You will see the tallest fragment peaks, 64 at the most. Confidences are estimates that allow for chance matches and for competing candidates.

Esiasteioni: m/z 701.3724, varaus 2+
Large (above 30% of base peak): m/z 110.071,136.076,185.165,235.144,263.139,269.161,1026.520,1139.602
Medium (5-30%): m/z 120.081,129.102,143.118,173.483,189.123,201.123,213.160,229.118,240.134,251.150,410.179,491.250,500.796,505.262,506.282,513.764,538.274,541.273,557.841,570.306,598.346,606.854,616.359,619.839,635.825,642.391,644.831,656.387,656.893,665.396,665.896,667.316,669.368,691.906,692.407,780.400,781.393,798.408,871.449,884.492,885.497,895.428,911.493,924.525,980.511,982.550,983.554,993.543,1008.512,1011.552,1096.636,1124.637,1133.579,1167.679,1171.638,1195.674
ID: YVIDLEKGSQHL
Assignment confidence: high
Precursor error: +0.2 ppm | Intensity explained: 63% | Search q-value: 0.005 | Source protein: DNA replication complex GINS protein SLD5 (GINS4, Q9BRT9) | Measured neutral mass: 1400.730 Da | Residues whose order the peaks leave open: G8-Q10
Annotation: [(110.071, "imm. H"), (136.076, "imm. Y"), (185.165, "internal VI-CO"), (201.123, "internal ID-CO"), (213.160, "internal VI"), (229.118, "internal ID"), (235.144, "a2"), (251.150, "y2-H2O"), (263.139, "b2"), (269.161, "y2"), (410.179, "internal GSQH"), (491.250, "b4"), (513.764, "y9(2+)"), (541.273, "y5"), (570.306, "y10(2+)"), (619.839, "y11(2+)"), (635.825, "b11(2+)"), (669.368, "y6"), (780.400, "y7-H2O"), (798.408, "y7"), (911.493, "y8"), (1008.512, "y9-H2O"), (1026.520, "y9"), (1133.579, "b10"), (1139.602, "y10")]

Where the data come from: Sample source (organism): Homo sapiens. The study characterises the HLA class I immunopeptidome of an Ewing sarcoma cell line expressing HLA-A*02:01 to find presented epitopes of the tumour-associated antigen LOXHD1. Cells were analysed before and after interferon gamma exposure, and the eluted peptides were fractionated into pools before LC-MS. Enzyme: none (no digestion step). Acquisition details: instrument Orbitrap Fusion, fragmentation HCD.